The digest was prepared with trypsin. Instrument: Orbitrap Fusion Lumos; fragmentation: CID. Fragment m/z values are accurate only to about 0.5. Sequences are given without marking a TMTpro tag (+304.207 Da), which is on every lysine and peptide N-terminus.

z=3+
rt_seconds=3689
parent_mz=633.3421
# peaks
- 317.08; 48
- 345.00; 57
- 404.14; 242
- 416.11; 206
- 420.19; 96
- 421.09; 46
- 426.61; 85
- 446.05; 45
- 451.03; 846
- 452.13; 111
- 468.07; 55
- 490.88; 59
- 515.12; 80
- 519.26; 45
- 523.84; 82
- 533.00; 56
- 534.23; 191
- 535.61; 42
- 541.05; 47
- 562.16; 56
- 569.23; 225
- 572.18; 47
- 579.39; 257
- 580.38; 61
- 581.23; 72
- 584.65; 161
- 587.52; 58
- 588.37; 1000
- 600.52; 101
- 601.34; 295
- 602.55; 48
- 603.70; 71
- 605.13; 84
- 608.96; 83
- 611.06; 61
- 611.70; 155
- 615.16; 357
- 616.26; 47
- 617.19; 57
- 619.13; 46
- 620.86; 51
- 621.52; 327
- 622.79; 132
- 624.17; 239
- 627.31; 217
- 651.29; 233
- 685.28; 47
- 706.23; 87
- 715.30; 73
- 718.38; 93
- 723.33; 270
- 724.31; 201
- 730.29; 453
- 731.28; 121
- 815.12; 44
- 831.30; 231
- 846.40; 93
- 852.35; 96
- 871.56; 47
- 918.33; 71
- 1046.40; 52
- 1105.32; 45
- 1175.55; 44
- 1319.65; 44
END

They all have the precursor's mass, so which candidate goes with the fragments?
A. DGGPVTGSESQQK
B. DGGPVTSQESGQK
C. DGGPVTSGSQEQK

B, DGGPVTSQESGQK. Matched b and y ions per candidate: 8 for A, 15 for B and 10 for C.

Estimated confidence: almost certain, 99%
Explained peaks:
y4	723.33
y5	852.35
y5^2	426.61
y6^2	490.88
y8^2	584.65
b1	420.19
b5	730.29
b6	831.30
b6^2	416.11
b7	918.33
b8	1046.40
b8^2	523.84
b9	1175.55
b9^2	588.37
b11	1319.65
y2-NH3	562.16
y4-NH3	706.23
b10-H2O^2	622.79
b11-H2O^2	651.29
b12-H2O^2	715.30
y1 or b7-H2O^2	451.03
b3 or y7^2	534.23
y2 or b9-H2O^2	579.39
precursor-H2O^3	627.31
b5 iso1	731.28